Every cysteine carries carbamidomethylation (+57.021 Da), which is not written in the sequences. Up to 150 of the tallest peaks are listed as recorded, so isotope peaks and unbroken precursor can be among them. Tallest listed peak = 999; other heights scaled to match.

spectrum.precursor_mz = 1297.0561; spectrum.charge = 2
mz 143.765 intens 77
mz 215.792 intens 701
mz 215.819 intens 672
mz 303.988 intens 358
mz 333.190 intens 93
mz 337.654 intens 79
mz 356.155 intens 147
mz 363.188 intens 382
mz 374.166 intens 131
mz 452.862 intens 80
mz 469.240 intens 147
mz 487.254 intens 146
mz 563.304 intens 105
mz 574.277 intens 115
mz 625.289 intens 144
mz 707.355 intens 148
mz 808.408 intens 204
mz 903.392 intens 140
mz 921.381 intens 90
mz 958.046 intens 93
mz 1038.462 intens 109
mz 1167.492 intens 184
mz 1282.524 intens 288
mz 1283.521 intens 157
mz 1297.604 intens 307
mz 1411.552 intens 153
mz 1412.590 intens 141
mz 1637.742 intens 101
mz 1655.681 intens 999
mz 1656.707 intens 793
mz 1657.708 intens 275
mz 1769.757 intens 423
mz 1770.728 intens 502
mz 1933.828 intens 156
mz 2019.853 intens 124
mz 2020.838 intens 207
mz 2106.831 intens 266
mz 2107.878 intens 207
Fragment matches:
y3: 363.188
y5: 563.304
y7: 707.355
y8: 808.408
y10: 1038.462
y11: 1167.492
y12: 1282.524
y13: 1411.552
y15: 1655.681
y16: 1769.757
y18: 2019.853
y19: 2106.831
b4: 374.166
b5: 487.254
b6: 574.277
b4-H2O: 356.155
b5-H2O: 469.240
b9-NH3: 921.381
y12 isotope: 1283.521
Leading candidate: SAQSLSSYNPFEDEDDTGSTVSEK
Confidence: 0.99
Mods: none; Chemical formula: C107H161N27O48; Monoisotopic mass: 2592.0987 Da; Precursor mass error: -0.4 ppm; Protein match: Protein kinase C and casein kinase substrate in neurons 2 (PACSIN2, Q1RMR9); Protein positions: 354-377; Order not shown by the fragments: S1-S4, S7-Y8, P10-F11, G18-S19, T20-V21, S22-K24

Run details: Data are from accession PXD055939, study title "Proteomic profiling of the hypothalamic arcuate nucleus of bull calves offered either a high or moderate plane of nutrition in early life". Derived from Bos taurus. Proteins were digested with trypsin. The instrument was Q Exactive HF, and the fragmentation method was HCD.